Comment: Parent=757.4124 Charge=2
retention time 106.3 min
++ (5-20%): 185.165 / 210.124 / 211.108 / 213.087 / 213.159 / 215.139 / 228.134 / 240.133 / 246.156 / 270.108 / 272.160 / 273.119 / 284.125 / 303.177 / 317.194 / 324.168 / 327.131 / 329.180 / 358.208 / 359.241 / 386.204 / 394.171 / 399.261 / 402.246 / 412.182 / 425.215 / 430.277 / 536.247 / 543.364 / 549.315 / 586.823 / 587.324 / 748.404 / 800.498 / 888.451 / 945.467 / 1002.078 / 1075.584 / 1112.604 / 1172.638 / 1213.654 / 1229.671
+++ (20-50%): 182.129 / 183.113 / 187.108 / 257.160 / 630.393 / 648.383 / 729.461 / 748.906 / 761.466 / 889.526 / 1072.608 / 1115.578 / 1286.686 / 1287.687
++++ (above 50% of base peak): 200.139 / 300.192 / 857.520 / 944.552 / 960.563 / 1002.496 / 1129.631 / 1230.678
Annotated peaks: a2 = 200.139 | b2-H2O = 210.124 | b2-NH3 = 211.108 | b2 = 228.134 | a3 = 257.160 | int. GPN[Deamidated] = 270.108 | int. PN[Deamidated]A = 284.125 | y2 = 303.177 | b4-H2O = 324.168 | int. GGPN[Deamidated] = 327.131 | y3 = 402.246 | int. PN[Deamidated]AQ = 412.182 | b6-H2O = 536.247 | y4 = 549.315 | y10++ = 586.823 | y10++ iso1 = 587.324 | y5 = 648.383 | parent-H2O++ = 748.404 | parent-H2O++ iso1 = 748.906 | y6 = 761.466 | y7 = 889.526 | y8 = 960.563 | y9 = 1075.584 | y10 = 1172.638 | y11 = 1229.671 | y12 = 1286.686 | y12 iso1 = 1287.687
Putative peptide: QVGGPN[Deamidated]AQIVFVQR
Chance of being right: 99%
Close rivals: none
Chemical formula: C67H108N20O20
Calculated mass: 1512.8049 Da
Precursor error: +3.5 ppm
Share of listed intensity explained: 38%
Cleavages seen: 11 of 13
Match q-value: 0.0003
From protein: Phosphate-binding protein (CT0895, Q8KDZ9)
Location: 139-152
Species: Chlorobaculum tepidum
Residues the ladder does not order: Q1-V2, Q13-R14

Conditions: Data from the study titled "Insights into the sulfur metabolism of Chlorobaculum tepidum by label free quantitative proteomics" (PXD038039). In terms of species, the sample is from Chlorobaculum tepidum TLS. Sample conditions: material: whole cell lysate; time: 20 hours post incubation. Protease: trypsin. Note that fragmentation was by HCD.